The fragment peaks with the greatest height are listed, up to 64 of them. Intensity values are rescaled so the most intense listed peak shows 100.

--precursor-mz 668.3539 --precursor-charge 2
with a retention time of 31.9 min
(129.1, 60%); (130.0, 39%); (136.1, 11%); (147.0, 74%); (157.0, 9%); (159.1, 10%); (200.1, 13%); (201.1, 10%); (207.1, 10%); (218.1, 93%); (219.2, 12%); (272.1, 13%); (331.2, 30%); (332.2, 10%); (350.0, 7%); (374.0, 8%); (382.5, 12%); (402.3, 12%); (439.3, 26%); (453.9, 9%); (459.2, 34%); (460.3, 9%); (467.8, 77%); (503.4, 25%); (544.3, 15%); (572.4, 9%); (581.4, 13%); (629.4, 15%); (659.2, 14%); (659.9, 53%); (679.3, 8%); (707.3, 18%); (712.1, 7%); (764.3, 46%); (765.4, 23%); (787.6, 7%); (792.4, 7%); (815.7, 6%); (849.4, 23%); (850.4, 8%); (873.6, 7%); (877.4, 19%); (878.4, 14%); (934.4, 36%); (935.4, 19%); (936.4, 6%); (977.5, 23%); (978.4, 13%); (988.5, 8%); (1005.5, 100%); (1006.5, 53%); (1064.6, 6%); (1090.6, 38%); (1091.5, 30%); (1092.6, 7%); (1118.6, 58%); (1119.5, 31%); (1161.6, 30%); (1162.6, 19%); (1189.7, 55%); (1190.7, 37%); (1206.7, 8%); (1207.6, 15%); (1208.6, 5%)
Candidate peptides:
* RN[+0.9840]SNAYGIGALAK	95%
Modifications: deamidation on N2; Chemical formula: C57H94N18O19; Mass error: -0.8 ppm; Share of listed intensity explained: 76%; Bond coverage: 10 of 12; Protein match: Protein FAM131B (Fam131b, Q3TY60); Protein's organism: Mus musculus
Interpreted peaks:
129.1 → a1
136.1 → immonium Y
147.0 → y1
200.1 → y2-18
218.1 → y2
272.1 → b2
331.2 → y3
402.3 → y4
439.3 → b8^2
459.2 → y5
460.3 → y5 isotope
467.8 → b9^2
503.4 → b10^2
544.3 → b5
572.4 → y6
581.4 → y12-18^2
629.4 → y7
659.2 → prec-18^2
679.3 → a6
707.3 → b6
764.3 → b7
765.4 → b7 isotope
792.4 → y8
849.4 → a8
877.4 → b8
934.4 → b9
935.4 → b9 isotope
977.5 → y10
978.4 → y10 isotope
988.5 → b10-17
1005.5 → b10
1006.5 → b10 isotope
1064.6 → y11
1118.6 → b11
1119.5 → b11 isotope
1161.6 → y12-18 or a12
1189.7 → b12
1190.7 → b12 isotope

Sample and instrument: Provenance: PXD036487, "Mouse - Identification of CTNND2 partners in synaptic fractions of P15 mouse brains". The biological source of the sample is Mus musculus. The proteins were cleaved with trypsin. The mass spectrometer used was Orbitrap Fusion, with HCD as the fragmentation method. Fragment masses are of low resolution, good to about 0.5 m/z.